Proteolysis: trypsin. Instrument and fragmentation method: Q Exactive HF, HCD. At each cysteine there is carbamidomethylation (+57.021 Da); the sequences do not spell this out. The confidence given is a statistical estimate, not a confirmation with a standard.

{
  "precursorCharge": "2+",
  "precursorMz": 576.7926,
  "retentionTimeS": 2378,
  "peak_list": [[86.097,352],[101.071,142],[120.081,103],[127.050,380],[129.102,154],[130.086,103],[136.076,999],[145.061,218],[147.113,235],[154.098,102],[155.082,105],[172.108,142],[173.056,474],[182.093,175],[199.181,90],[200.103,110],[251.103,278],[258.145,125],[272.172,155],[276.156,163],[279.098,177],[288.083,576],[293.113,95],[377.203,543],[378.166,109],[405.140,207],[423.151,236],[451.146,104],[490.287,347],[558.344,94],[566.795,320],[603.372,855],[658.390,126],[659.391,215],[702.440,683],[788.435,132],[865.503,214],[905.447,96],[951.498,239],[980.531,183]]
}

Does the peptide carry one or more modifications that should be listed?
Nope.

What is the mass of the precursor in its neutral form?
Result 1151.571 Da; calc: (m/z − 1.00728) × 2.

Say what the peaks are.
147.113,y1+
276.156,y2+
377.203,y3+
490.287,y4+
603.372,y5+
702.440,y6+
865.503,y7+
980.531,y8+
173.056,b2+
288.083,b3+
451.146,b4+
129.102,y1-H2O+
130.086,y1-NH3+
258.145,y2-H2O+
145.061,a2+
423.151,a4+
251.103,DY-CO internal
279.098,DY internal
378.166,DYV internal
86.097,immonium L/I
136.076,immonium Y

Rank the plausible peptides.
GDDYVLLTEK - confident, 99%

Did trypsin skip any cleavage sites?
Zero missed sites.

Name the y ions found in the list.
y1, y2, y3, y4, y5, y6, y7 and y8.